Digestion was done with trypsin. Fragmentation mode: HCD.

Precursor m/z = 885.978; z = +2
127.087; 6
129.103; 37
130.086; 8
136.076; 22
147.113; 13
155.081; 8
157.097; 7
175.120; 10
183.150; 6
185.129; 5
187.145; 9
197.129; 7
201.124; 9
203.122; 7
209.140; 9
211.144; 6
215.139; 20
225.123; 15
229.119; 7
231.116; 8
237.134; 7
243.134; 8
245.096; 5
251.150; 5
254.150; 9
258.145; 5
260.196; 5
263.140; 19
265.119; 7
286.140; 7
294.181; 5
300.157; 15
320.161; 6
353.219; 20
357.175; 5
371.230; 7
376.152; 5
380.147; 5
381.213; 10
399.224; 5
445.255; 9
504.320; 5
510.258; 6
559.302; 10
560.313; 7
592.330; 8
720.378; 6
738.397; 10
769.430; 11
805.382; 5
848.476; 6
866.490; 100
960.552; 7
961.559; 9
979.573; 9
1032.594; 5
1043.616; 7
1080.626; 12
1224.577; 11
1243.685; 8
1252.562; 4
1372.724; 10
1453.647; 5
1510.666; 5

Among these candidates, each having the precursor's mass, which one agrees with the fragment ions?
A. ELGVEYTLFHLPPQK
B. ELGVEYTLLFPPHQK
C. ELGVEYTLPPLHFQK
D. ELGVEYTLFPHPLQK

Best fit: C
b and y ion matches: 9 for A, 9 for B, 11 for C and 9 for D.

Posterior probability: 99%
Labelled peaks: 147.113 (y1), 559.302 (y4), 769.430 (y6), 866.490 (y7), 979.573 (y8), 1080.626 (y9), 1243.685 (y10), 1372.724 (y11), 243.134 (b2), 300.157 (b3), 399.224 (b4), 129.103 (y1-H2O), 130.086 (y1-NH3), 258.145 (y2-NH3), 225.123 (b2-H2O), 381.213 (b4-H2O), 510.258 (b5-H2O), 215.139 (a2), 371.230 (a4), 157.097 (int. GV), 183.150 (int. LP-CO), 201.124 (int. VE-CO), 211.144 (int. LP), 229.119 (int. VE), 251.150 (int. LH), 265.119 (int. YT), 286.140 (int. GVE), 445.255 (int. PPLH), 720.378 (int. PPLHFQ), 136.076 (imm. Y)